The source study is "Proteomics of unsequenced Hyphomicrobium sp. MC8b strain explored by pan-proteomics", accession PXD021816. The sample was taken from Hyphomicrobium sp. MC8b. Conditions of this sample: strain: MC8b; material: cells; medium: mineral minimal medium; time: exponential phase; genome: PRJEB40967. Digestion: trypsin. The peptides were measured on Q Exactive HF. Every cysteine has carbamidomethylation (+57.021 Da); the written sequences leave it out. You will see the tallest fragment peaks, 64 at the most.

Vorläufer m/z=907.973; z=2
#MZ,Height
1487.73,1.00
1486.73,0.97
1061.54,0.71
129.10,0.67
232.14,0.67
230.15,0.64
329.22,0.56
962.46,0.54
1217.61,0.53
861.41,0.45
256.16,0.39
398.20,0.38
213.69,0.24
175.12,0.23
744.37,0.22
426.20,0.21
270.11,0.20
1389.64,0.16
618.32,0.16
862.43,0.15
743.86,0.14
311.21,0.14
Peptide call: TKVPGDGVVTGWGTIN(deam)GR
Confidence: 0.98
Modified residues: deamidation on N16 | Chemical formula: C79H127N23O26 | Calculated mass: 1813.9323 Da | Bonds covered: 9 of 17 | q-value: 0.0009 | Measured neutral mass: 1813.931 Da | Residues whose order the peaks leave open: T1-K2, P4-D6, G7-V8, G11-W12, G13-N16
Fragment matches:
y1: 175.12
b2: 230.15
y2: 232.14
internal GVV: 256.16
internal PGD: 270.11
b3-H2O: 311.21
b3: 329.22
internal PGDGV: 426.20
y6: 618.32
y15²⁺: 743.86
y15²⁺ isotope: 744.37
y8: 861.41
y9: 962.46
y10: 1061.54
y12: 1217.61
y15: 1486.73
y15 isotope: 1487.73